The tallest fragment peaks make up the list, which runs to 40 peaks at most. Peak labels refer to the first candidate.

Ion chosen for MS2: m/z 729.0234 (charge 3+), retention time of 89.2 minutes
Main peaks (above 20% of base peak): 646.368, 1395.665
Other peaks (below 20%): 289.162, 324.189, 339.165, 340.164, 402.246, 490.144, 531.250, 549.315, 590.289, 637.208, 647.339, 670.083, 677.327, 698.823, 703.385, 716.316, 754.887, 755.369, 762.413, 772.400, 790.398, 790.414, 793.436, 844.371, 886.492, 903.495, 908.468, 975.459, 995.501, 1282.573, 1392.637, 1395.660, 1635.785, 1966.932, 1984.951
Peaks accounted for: 289.162 is y(2)+ +NR, 402.246 is y(3)+ +L, 549.315 is y(4)+ +F, 646.368 is y(5)+ +P, 793.436 is y(6)+ +F, 908.468 is y(7)+ +D, 995.501 is y(8)+ +S, 1282.573 is y(11)+ +N(+0.98)GD, 1395.660 is y(12)+ +L, 1984.951 is y(18)+, 677.327 is b(7)+, 790.414 is b(8)+ +I, 903.495 is b(9)+ +L, 1392.637 is b(14)+, 1966.932 is y(18)-H2O+, 531.250 is b(6)-H2O+, 772.400 is b(8)-H2O+, 762.413 is a(8)+
Putative IDs:
1) SIGAGYQILN(+0.98)GDSDFPFLNR (confidence 95%)
Calculated monoisotopic mass: 2184.0487 Da
Share of listed intensity explained: 68%
Bonds covered: 11 of 19
Order not fixed by the main ion series: S1-I2, G3-Q7, N10-D12, N19-R20

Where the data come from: Proteins were proteolysed with trypsin. Acquisition instrument: timsTOF HT.